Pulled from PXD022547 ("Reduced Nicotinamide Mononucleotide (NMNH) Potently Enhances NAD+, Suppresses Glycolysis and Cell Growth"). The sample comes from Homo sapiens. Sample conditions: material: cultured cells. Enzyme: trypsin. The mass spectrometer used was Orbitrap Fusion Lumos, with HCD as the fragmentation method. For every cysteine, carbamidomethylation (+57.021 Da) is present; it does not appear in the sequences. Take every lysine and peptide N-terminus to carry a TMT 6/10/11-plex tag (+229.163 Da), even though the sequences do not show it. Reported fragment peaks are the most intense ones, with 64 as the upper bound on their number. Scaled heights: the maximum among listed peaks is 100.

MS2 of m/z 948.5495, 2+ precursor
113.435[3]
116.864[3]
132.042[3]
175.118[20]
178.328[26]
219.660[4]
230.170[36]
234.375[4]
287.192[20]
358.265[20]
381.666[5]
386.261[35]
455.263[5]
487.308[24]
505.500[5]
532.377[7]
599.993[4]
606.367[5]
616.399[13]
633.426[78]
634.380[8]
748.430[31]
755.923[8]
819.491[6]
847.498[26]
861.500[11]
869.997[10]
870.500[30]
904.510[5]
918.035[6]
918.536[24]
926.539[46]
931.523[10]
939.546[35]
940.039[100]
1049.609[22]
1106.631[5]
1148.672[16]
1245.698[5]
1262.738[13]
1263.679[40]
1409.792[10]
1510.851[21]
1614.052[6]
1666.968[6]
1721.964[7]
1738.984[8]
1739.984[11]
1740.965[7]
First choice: GVTFNVTTVDTKR, near certain, 99%
Modifications: only the fixed ones
Elemental formula: C78[13C]8H144N20[15N]2O25
Monoisotopic mass: 1895.0882 Da
Mass error: -2.0 ppm
Intensity explained: 73%
Cleavages seen: 10 of 12
Protein match: Chloride intracellular channel protein 1 (CLIC1, O00299)
Position in protein: 38-50
Fragment ions: 940.04 -> parent-NH3++ | 633.43 -> y_3+ | 1263.68 -> b_10+ | 230.17 -> tag ion | 939.55 -> parent-H2O++ | 386.26 -> b_2+ | 748.43 -> b_5+ | 847.50 -> b_6+ | 487.31 -> b_3+ | 1049.61 -> y_7+ | 1510.85 -> y_11+ | 287.19 -> b_1+ | 358.27 -> a_2+ | 175.12 -> y_1+ | 1148.67 -> b_9+ | 616.40 -> y_3-NH3+ | 1262.74 -> y_9+ | 861.50 -> b_12++ | 1409.79 -> y_10+ | 931.52 -> b_7-NH3+ | 634.38 -> b_4+ | 755.92 -> y_11++ | 1721.96 -> b_12+ | 532.38 -> y_2+ | 819.49 -> a_6+ | 1245.70 -> y_9-NH3+